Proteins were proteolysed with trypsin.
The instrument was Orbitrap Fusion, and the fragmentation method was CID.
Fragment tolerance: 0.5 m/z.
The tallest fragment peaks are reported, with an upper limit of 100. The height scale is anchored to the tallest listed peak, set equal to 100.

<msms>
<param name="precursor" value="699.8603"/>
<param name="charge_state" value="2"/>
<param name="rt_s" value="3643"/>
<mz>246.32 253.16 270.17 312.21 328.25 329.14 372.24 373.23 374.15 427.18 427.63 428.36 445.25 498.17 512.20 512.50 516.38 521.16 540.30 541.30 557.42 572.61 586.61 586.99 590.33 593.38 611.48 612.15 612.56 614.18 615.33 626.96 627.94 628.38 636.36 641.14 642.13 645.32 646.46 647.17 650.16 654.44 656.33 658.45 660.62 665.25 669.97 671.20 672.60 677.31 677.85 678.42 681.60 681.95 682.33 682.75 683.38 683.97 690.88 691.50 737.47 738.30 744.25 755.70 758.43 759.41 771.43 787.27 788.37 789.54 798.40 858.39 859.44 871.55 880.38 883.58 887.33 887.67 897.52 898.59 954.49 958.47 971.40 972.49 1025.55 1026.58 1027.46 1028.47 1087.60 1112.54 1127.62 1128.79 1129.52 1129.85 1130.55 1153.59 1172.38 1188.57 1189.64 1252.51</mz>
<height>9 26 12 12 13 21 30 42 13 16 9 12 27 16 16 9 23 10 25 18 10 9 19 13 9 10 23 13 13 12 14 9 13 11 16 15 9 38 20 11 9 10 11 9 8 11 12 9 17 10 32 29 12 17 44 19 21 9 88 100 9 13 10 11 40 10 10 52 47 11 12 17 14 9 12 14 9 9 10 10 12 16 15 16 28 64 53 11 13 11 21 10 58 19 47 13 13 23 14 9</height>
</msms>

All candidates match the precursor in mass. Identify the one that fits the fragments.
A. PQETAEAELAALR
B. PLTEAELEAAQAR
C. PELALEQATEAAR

PLTEAELEAAQAR, listed as B. How many b and y ions match? 4 for A, 17 for B and 5 for C.

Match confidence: secure, 99%
Marked peaks:
312.21  b3
445.25  y4
512.20  b5
516.38  y5
645.32  y6
646.46  y6 13C
690.88  p-H2O²⁺
758.43  y7
759.41  y7 13C
954.49  b9
958.47  y9
1025.55  b10
1087.60  y10
1153.59  b11
1188.57  y11
1189.64  y11 13C